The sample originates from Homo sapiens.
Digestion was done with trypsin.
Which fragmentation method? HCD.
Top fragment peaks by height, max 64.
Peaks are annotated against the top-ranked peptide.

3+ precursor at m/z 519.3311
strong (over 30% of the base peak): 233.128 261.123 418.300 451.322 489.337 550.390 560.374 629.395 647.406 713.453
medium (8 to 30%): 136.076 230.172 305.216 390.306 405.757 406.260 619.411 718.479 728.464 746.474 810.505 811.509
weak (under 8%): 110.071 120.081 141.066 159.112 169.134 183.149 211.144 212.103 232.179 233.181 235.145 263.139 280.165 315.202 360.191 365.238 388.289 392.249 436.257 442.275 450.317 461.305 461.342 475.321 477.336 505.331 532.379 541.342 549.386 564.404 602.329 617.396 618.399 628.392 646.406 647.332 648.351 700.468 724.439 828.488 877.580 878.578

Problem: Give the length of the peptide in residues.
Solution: 9 residues long.

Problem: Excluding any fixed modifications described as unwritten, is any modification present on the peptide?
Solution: Yes, this peptide carries a TMTpro tag on the N-terminus and a TMTpro tag on K9.

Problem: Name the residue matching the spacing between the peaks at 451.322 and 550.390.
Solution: The distance between the peaks is 99.068, which fits the residue mass of valine (V), 99.068.

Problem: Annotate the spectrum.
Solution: 451.322 -> y1; 550.390 -> y2; 713.453 -> y3; 810.505 -> y4; 405.757 -> y4^2; 418.300 -> b1; 489.337 -> b2; 560.374 -> b3; 647.406 -> b4; 746.474 -> b5; 629.395 -> b4-H2O; 728.464 -> b5-H2O; 390.306 -> a1; 461.342 -> a2; 532.379 -> a3; 619.411 -> a4; 718.479 -> a5; 233.128 -> internal PY-CO; 235.145 -> internal YV-CO; 261.123 -> internal PY; 263.139 -> internal YV; 360.191 -> internal VPY; 136.076 -> imm. Y; 305.216 -> cleaved tag

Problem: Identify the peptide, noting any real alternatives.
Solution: (+304.21)-LAASVPYVK(+304.21)
P(correct): 99%

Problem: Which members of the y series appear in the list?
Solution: y1, y2, y3 and y4.